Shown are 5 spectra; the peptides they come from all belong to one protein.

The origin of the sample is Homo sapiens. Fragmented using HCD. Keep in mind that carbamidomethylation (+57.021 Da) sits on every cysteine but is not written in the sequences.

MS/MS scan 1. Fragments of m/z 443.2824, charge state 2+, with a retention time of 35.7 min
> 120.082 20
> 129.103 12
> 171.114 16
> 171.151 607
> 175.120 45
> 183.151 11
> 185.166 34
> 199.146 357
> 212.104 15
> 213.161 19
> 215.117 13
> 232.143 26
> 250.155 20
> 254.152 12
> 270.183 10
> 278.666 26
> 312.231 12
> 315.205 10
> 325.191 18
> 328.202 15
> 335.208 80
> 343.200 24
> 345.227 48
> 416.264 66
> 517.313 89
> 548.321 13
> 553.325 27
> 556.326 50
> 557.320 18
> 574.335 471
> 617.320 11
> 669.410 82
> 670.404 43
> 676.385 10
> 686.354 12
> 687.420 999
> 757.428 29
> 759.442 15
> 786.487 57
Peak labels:
y1	175.120
y2	232.143
y3	345.227
y4	416.264
y5	517.313
y6	574.335
y7	687.420
y8	786.487
b2	199.146
b3	312.231
y2-NH3	215.117
y3-NH3	328.202
y5-H2O²⁺	250.155
y6-H2O	556.326
y6-H2O²⁺	278.666
y7-H2O	669.410
y7-H2O²⁺	335.208
a2	171.151
LG internal	171.114
VL-CO internal	185.166
VL internal	213.161
VLG internal	270.183
LGTA internal	343.200
Suggested sequence: VVLGTAIGR
Confidence: 99%

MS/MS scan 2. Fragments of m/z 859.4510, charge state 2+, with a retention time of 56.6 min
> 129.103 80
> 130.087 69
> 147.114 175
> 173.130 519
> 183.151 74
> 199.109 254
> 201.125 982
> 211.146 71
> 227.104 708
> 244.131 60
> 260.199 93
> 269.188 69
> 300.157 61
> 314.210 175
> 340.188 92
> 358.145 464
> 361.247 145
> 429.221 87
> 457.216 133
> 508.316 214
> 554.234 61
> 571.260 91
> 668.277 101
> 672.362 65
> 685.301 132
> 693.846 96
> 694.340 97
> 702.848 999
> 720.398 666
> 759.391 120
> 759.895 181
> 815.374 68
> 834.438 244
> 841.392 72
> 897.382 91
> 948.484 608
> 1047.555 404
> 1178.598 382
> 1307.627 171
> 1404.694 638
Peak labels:
y1	147.114
y2	260.199
y3	361.247
y4	508.316
y6	720.398
y7	834.438
y8	948.484
y9	1047.555
y10	1178.598
y12	1404.694
y12²⁺	702.848
y13²⁺	759.391
b2	201.125
b3	314.210
y1-H2O	129.103
y1-NH3	130.087
y12-H2O²⁺	693.846
y12-NH3²⁺	694.340
a2	173.130
LP-CO internal	183.151
PE-CO internal	199.109
LP internal	211.146
PE internal	227.104
LPE internal	340.188
PEM internal	358.145
PEMV internal	457.216
PEMVN internal	571.260
PEMVNN internal	685.301
y13²⁺+i	759.895
Suggested sequence: SLLPEMVNNPN(deam)FTIK
Confidence: 99%

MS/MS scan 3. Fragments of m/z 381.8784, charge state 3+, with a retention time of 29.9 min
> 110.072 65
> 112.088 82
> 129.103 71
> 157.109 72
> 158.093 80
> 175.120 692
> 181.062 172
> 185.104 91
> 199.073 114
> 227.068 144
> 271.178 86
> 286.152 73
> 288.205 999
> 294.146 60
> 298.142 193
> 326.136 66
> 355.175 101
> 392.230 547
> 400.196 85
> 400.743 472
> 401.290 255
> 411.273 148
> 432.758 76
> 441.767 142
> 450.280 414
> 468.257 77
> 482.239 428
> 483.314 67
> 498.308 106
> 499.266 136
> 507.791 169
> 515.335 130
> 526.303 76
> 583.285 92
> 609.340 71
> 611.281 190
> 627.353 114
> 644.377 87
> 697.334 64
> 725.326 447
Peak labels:
y1	175.120
y2	288.205
y3	401.290
y4	515.335
y5	644.377
y6²⁺	400.743
y7²⁺	450.280
y8²⁺	507.791
y1-H2O	157.109
y1-NH3	158.093
y2-NH3	271.178
y4-NH3	498.308
y5-NH3	627.353
y6-NH3²⁺	392.230
y7-NH3²⁺	441.767
b2-H2O	227.068
b3-H2O	326.136
b4-H2O	482.239
b5-H2O	611.281
b6-H2O	725.326
RE internal	286.152
REN internal	400.196
VREN internal	499.266
immonium R-NH3	112.088
Suggested sequence: EDVRENIIR
Confidence: 99%

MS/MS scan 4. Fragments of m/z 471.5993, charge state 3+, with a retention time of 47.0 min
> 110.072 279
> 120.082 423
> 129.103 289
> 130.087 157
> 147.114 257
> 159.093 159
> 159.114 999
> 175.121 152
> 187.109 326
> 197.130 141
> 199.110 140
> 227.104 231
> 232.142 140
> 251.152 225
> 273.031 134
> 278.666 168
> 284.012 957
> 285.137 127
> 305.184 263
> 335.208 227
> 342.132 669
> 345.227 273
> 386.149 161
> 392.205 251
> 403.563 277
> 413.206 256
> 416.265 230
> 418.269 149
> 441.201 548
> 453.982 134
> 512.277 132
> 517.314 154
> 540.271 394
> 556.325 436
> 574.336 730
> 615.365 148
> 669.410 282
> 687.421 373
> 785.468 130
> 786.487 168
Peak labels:
y1	175.121
y2	232.142
y3	345.227
y4	416.265
y5	517.314
y6	574.336
y7	687.421
y8	786.487
b2	187.109
b4	413.206
y6-H2O	556.325
y6-H2O²⁺	278.666
y7-H2O	669.410
y7-H2O²⁺	335.208
a2	159.114
VP internal	197.130
PE-CO internal	199.110
PE internal	227.104
PED internal	342.132
VPED internal	441.201
PEDVV internal	540.271
Suggested sequence: SVPEDVVLGTAIGR
Confidence: 99%

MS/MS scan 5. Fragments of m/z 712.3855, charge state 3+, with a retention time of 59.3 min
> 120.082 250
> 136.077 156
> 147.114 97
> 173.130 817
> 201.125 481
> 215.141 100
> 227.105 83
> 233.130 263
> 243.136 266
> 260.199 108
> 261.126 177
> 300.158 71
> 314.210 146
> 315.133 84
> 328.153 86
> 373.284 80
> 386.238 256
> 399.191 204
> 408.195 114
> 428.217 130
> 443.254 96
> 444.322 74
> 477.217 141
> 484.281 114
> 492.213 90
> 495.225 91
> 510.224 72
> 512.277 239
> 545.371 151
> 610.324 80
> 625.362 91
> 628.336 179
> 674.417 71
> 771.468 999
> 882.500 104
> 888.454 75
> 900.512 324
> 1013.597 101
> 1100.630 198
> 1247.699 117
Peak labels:
y1	147.114
y2	260.199
y3	373.284
y4	444.322
y5	545.371
y6	674.417
y7	771.468
y7²⁺	386.238
y8	900.512
y9	1013.597
y10	1100.630
y11	1247.699
b2	201.125
b3	314.210
b4	443.254
b6	628.336
b8	888.454
y8-H2O	882.500
b6-H2O	610.324
a2	173.130
LE-CO internal	215.141
EP internal	227.105
PY-CO internal	233.130
LE internal	243.136
PY internal	261.126
LEG internal	300.158
EGQ internal	315.133
PET internal	328.153
PETA internal	399.191
PYF internal	408.195
LEGQ internal	428.217
PYFS internal	495.225
PETAI internal	512.277
PETAII internal	625.362
immonium F	120.082
immonium Y	136.077
Suggested sequence: SILEGQPYFSIEPETAIIK
Confidence: 99%

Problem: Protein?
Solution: Cadherin-8 (CDH8, P55286).

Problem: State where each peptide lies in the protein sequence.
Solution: SILEGQPYFSIEPETAIIK (208-226), SVPEDVVLGTAIGR (284-297), VVLGTAIGR (289-297), SLLPEMVNNPNFTIK (534-548), EDVRENIIR (658-666).

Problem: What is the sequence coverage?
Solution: covered=57; length=799 residues; coverage=7%